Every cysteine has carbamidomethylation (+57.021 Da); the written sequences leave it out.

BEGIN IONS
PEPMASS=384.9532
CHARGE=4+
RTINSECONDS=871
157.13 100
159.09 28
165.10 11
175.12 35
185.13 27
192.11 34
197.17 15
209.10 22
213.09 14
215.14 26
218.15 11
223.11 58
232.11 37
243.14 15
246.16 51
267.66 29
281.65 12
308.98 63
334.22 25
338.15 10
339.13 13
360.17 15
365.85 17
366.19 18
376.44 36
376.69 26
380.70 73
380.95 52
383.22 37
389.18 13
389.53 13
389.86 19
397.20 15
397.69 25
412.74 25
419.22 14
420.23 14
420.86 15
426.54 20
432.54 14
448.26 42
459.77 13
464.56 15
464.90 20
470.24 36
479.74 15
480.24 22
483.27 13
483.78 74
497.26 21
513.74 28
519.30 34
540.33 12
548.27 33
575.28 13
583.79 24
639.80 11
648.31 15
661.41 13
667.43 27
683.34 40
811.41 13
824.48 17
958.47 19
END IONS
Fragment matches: 175.12 (y1 +R); 246.16 (y2 +A); 383.22 (y3 +H); 192.11 (y3++); 497.26 (y4 +N); 683.34 (y5 +W); 811.41 (y6 +Q); 958.47 (y7 +F); 479.74 (y7++); 548.27 (y8++ +H); 365.85 (y8+++); 583.79 (y9++ +A); 389.53 (y9+++); 648.31 (y10++ +E); 432.54 (y10+++); 470.24 (y11+++ +L); 480.24 (y4-NH3); 397.69 (y6-NH3++); 575.28 (y9-NH3++); 639.80 (y10-NH3++); 281.65 (b5-NH3++); 419.22 (b7-NH3++); 380.70 (precursor-NH3++++); 338.15 (internal EAH); 159.09 (W immonium); 366.19 (y8+++ isotope); 380.95 (precursor-NH3++++ isotope); 389.86 (y9+++ isotope)
Best candidate: KLEAHFQWNHAR, firm
Mods: none
Explained intensity: 43%
Bonds covered: 11 of 11
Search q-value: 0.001
Protein: Tetratricopeptide repeat protein (F7D13_05225, A0ABX6ENP2)
Residues: 523-534
Measured neutral mass: 1535.784 Da
Residues the ladder does not order: none

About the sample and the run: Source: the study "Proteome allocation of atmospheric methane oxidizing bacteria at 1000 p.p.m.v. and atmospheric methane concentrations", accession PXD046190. Organisms in this study: Methylocystis rosea SV97 and Methylocapsa palsarum. Sample details: strain: MG08; material: cells from filter culture. Proteolytic enzyme: trypsin. Acquired on Orbitrap Exploris 480 with HCD.